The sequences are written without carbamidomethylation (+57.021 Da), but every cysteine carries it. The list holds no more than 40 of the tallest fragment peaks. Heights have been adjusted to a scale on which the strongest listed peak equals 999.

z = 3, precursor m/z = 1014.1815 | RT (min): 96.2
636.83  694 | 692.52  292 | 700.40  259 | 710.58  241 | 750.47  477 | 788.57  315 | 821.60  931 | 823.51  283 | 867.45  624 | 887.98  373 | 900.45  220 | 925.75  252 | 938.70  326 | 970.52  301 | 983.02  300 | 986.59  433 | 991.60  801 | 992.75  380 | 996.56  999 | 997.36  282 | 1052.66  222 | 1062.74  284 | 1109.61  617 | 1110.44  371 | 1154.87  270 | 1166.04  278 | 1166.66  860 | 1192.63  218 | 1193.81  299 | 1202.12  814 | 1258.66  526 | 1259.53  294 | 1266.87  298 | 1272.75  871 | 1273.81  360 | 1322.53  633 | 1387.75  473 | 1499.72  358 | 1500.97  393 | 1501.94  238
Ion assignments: 692.52: b8-H2O; 750.47: y5; 821.60: y6; 823.51: b9; 887.98: y17++; 991.60: y8; 992.75: y8 M+1; 1062.74: y9; 1109.61: y21++; 1166.04: y22++; 1192.63: y23-H2O++; 1272.75: y11; 1273.81: y11 M+1; 1322.53: y25++; 1387.75: y12
Likeliest peptide: GPDGAQLALDSQLGSGSVDPLAGLAYQHFR
Confidence: 0.90
Formula: C133H206N38O44; Precursor error: +5.8 ppm; Explained intensity: 42%; Bonds covered: 10 of 29; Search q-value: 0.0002; Taxon: Myxococcus xanthus; Observed mass: 3039.523 Da; Stretches of unproven order: G1-A5, Q6-A8, D10-L13, G14-V18, P20-L21, G23-L24, Y26-R30

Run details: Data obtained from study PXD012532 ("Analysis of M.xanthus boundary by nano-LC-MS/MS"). Taxon: Myxococcus xanthus DK 1622. Sample conditions: strain: DK1622; material: colony cells from interaction zone; medium: CTT agar (1.5%); pairing: wild type with wild type (non-boundary); genotype: wild type. Digested with trypsin. Mass spectrometer: LTQ Orbitrap Velos. Fragmentation method: CID. Low-resolution MS/MS; allow 0.5 m/z on fragment masses.